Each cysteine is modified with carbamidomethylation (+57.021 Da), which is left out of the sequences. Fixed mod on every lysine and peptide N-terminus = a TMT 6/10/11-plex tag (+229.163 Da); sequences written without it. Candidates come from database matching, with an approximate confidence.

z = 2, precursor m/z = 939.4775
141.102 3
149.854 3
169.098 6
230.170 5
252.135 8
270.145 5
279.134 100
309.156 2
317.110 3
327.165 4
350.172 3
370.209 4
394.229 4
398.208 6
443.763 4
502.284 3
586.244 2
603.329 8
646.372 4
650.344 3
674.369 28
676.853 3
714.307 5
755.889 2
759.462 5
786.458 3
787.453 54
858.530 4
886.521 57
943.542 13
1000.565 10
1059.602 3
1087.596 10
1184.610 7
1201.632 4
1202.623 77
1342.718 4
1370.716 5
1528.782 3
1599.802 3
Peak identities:
279.134  y2
350.172  y3
502.284  b3
603.329  b4
674.369  b5
787.453  b6
886.521  b7
943.542  b8
1000.565  b9
1087.596  b10
1202.623  b11
1370.716  b13
1528.782  b15
1184.610  b11-H2O
646.372  a5
759.462  a6
858.530  a7
1059.602  a10
1342.718  a13
141.102  internal PA-CO
169.098  internal PA
252.135  internal PAT-H2O
270.145  internal PAT
317.110  internal GGSD
327.165  internal PATG
230.170  whole tag
Ranking:
1. TGNTALVGGSDPATGAPY (prob. 99%)
Mods: only the fixed ones; Molecular formula: C78[13C]4H129N20[15N]O29; Theoretical neutral mass: 1876.9370 Da; Precursor mass error: +1.9 ppm; Bond coverage: 12 of 17; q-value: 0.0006; Neutral mass: 1876.940 Da; Order not fixed by the main ion series: T1-N3, P12-A13, T14-G15, P17-Y18

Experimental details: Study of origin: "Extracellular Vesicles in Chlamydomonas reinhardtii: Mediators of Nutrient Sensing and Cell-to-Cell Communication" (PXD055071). Derived from Chlamydomonas reinhardtii. Sample conditions: material: extracellular vesicles from culture medium. Enzyme: trypsin. Acquired on Orbitrap Fusion with HCD.